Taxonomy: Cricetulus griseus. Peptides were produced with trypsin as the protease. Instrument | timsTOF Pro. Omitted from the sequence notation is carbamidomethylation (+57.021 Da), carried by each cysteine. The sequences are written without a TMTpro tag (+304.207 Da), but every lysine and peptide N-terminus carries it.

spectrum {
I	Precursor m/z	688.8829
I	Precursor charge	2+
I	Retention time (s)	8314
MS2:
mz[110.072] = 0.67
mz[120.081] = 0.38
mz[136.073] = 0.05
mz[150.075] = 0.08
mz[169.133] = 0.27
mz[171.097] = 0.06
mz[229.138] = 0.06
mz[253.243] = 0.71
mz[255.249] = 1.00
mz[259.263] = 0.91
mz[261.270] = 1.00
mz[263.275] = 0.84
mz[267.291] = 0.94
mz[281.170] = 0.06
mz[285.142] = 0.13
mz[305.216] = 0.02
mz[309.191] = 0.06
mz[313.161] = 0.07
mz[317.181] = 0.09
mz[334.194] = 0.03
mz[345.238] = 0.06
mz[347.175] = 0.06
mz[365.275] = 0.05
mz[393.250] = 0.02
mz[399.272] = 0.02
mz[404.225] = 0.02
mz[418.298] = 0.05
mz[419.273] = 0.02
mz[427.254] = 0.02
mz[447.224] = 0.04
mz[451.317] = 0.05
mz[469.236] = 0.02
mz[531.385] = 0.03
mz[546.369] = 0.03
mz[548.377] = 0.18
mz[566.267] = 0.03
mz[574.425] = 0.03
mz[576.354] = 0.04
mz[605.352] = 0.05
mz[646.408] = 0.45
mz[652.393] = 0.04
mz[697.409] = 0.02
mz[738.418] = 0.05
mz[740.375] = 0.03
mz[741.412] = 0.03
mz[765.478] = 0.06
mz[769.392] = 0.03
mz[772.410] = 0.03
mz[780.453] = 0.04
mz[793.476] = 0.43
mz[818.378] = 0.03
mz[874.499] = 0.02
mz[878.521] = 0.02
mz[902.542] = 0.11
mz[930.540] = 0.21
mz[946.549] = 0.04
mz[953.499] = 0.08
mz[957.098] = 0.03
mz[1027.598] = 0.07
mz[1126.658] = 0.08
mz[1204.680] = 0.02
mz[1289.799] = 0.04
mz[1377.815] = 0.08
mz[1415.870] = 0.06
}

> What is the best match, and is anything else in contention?
1. ILDFHPVTM | 0.99

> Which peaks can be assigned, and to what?
110.072 = imm(H); 120.081 = imm(F); 305.216 = cleaved tag; 418.298 = b1; 447.224 = y4; 531.385 = b2; 566.267 = y5-H2O; 605.352 = b8-H2O 2+; 646.408 = b3; 765.478 = a4; 793.476 = b4; 902.542 = a5; 930.540 = b5; 1027.598 = b6; 1126.658 = b7

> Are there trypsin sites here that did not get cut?
There are none.